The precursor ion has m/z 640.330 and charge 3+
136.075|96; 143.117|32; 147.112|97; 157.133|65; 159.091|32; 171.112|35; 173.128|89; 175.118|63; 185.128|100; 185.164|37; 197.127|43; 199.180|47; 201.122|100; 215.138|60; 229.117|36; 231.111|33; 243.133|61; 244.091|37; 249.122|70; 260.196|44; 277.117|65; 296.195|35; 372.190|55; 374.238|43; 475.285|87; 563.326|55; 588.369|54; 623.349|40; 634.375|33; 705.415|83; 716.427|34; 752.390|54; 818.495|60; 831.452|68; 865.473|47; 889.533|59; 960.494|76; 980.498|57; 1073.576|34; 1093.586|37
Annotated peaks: 147.11 [y1 +K], 260.20 [y2 +L], 374.24 [y3 +N], 475.29 [y4 +T], 588.37 [y5 +L], 716.43 [y6 +Q], 831.45 [y7 +D], 960.49 [y8 +E], 1073.58 [y9 +L], 201.12 [b2 +IS], 296.20 [b3-H2O], 173.13 [a2]
ID: ISIEMNGTLEDQLTNLK
Match probability: 99%
Modifications: none
Elemental formula: C81H139N21O30S
Theoretical neutral mass: 1917.9717 Da
Backbone bonds with an ion: 10 of 16
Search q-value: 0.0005
Protein's organism: Sparus aurata
Precursor neutral mass: 1917.968 Da

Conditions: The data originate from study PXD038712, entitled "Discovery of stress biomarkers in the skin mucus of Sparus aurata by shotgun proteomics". Sampled organism(s): Sparus aurata. The sample: material: skin mucus; treatment: hypoxia. Proteolytic enzyme: trypsin. The measurements were made on Q Exactive.